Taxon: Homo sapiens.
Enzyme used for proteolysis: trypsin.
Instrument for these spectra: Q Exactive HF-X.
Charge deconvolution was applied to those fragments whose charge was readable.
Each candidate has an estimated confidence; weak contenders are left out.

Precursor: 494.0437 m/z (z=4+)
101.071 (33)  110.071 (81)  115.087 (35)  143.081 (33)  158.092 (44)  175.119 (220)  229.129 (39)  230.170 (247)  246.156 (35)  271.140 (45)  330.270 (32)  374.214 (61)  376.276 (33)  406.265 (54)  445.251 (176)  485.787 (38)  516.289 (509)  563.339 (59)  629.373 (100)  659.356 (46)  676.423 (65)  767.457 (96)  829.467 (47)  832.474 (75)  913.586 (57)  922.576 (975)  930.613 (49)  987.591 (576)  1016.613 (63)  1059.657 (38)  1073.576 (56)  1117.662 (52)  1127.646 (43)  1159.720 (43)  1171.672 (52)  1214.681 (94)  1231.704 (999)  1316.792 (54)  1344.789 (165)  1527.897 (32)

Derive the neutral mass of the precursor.
Mass (neutral) 1972.146 Da, computed as (m/z − 1.00728) × 4.

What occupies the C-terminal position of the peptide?
Arginine, symbol R.

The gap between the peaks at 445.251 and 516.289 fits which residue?
Gap 71.038: alanine (A), residue mass 71.037.

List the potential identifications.
1. NTK(tmt)K(tmt)EGDLIAAQAR (confidence 99%)

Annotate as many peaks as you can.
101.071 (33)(Imm-Q)  110.071 (81)(?)  115.087 (35)(internal AA-CO)  143.081 (33)(internal AA)  158.092 (44)(y1-NH3)  175.119 (220)(y1)  229.129 (39)(y2-NH3)  230.170 (247)(whole tag)  246.156 (35)(y2)  271.140 (45)(internal AAQ)  330.270 (32)(?)  374.214 (61)(y3)  376.276 (33)(?)  406.265 (54)(?)  445.251 (176)(y4)  485.787 (38)(?)  516.289 (509)(y5)  563.339 (59)(?)  629.373 (100)(y6)  659.356 (46)(internal K(tmt)EGD)  676.423 (65)(?)  767.457 (96)(?)  829.467 (47)(?)  832.474 (75)(?)  913.586 (57)(b4-NH3)  922.576 (975)(?)  930.613 (49)(b4)  987.591 (576)(?)  1016.613 (63)(?)  1059.657 (38)(b5)  1073.576 (56)(?)  1117.662 (52)(?)  1127.646 (43)(?)  1159.720 (43)(?)  1171.672 (52)(?)  1214.681 (94)(b7-NH3)  1231.704 (999)(b7)  1316.792 (54)(a8)  1344.789 (165)(b8)  1527.897 (32)(?)